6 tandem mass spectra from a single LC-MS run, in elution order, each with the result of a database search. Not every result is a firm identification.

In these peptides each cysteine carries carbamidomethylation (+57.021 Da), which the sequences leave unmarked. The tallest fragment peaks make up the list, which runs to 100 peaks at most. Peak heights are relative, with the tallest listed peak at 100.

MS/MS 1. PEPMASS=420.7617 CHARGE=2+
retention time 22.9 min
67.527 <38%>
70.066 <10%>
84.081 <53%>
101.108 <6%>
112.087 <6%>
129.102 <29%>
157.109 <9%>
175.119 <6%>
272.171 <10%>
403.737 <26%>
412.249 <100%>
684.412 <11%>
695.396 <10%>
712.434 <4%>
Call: KGNIRPR
ID confidence: leaning
Peak assignments:
immonium P: 70.066
immonium K-NH3: 84.081
a1: 101.108
immonium R-NH3: 112.087
y1-H2O: 157.109
y1: 175.119
y2: 272.171
parent-NH3 2+: 412.249
y6-NH3: 695.396
y6: 712.434

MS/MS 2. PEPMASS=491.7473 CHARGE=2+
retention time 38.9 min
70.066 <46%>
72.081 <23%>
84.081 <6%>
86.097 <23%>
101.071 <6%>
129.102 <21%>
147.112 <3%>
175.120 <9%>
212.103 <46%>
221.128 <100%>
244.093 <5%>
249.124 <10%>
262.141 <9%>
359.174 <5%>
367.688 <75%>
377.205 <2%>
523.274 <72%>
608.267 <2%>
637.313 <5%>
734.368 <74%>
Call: TFPNPHNR
ID confidence: leaning
Peak assignments:
immonium P: 70.066
y1: 175.120
internal PN: 212.103
a2: 221.128
b2: 249.124
y4 2+: 262.141
y6-NH3 2+: 359.174
y6 2+: 367.688
y4: 523.274
y5: 637.313
y6: 734.368

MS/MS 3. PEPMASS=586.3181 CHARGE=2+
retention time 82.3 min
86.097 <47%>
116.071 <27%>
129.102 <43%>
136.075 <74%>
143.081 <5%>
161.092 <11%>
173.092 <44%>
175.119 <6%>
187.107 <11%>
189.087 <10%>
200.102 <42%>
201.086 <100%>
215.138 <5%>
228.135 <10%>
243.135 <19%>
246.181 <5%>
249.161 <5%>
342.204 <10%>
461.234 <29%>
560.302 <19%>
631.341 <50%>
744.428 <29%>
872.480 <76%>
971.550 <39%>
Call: not identified

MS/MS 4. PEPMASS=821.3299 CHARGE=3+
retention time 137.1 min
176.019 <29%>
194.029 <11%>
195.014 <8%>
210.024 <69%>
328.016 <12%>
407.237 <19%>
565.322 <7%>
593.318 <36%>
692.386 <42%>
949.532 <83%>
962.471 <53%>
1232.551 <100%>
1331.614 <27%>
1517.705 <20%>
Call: no reliable match

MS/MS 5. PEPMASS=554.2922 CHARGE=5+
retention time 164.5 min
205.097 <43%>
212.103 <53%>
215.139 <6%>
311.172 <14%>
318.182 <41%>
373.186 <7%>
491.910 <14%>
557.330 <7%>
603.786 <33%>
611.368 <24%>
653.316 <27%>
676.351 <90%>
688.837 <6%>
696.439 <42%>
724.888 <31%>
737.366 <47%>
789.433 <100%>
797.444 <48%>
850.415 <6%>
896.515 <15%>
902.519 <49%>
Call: LRELLAPFGAPEPAVFDSPREHYR
ID confidence: fairly confident
Mods: none
Source protein: tRNA/tmRNA (uracil-C(5))-methyltransferase (trmA, Q88E14)
Position in protein: 21-44
Species: Pseudomonas putida
Peak assignments:
internal AVF: 318.182
internal APFG: 373.186
y12 3+: 491.910
y9 2+: 603.786
y10 2+: 653.316
y11 2+: 688.837
b6: 696.439
y12 2+: 737.366
y14 2+: 850.415

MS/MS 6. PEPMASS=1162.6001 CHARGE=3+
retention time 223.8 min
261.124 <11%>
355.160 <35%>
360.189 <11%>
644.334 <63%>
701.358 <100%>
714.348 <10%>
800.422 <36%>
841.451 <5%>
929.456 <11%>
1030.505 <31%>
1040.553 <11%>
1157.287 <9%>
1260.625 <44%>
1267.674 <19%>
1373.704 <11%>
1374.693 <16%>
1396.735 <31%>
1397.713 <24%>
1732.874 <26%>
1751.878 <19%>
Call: no peptide assigned

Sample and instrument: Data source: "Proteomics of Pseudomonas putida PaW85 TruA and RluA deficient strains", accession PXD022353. Biological source: Pseudomonas putida KT2440. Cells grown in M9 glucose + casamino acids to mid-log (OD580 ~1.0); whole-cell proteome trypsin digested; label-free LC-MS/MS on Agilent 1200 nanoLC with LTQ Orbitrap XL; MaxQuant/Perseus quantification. Recorded for this sample: strain: PaW85 (KT2440 isogenic); material: whole cells; genotype: wild type; medium: M9 glucose + casamino acids; time: mid-log phase. Enzyme: trypsin. The measurements were made on LTQ Orbitrap XL.